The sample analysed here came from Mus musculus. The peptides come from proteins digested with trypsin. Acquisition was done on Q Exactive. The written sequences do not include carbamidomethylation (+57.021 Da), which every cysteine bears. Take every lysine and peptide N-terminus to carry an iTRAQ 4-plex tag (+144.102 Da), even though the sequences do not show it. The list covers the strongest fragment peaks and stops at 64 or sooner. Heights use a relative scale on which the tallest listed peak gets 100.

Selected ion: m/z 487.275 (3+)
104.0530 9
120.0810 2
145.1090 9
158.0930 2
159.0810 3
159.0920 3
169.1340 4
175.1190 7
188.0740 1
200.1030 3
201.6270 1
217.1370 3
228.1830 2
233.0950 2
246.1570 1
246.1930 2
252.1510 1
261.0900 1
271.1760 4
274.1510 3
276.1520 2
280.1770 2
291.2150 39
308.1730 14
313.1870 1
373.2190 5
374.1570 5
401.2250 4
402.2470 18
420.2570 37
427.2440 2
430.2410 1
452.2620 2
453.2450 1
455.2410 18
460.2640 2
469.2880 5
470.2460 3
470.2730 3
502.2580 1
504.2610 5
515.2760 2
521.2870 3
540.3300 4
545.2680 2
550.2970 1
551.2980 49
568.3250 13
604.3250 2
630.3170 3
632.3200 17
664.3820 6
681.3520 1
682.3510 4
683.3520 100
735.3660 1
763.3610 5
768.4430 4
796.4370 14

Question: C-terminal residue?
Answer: That is lysine (K).

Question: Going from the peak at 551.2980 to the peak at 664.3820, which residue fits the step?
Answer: A gap of 113.0840 fits leucine or isoleucine (L/I), residue mass 113.0841.

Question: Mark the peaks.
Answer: y1 +K (291.2150), y2 +E (420.2570), y3 +M (551.2980), y3(2+) (276.1520), y4 +L (664.3820), b1 +Y (308.1730), b2 +F (455.2410), b3 +I (568.3250), b4 +D (683.3520), b5 +L (796.4370), y2-H2O (402.2470), y2-H2O(2+) (201.6270), a1 (280.1770), a2 (427.2440), a3 (540.3300), a5 (768.4430), internal ME-CO (233.0950), internal ME (261.0900), immonium M (104.0530), immonium F (120.0810), cleaved tag (145.1090)

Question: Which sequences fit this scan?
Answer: YFIDLLMEK (almost certain)

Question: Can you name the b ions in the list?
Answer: b1, b2, b3, b4 and b5.

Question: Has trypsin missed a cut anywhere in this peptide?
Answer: No, none.

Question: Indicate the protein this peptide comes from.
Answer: Dynein axonemal heavy chain 17 (Dnah17, Q69Z23), residues 2423 to 2431.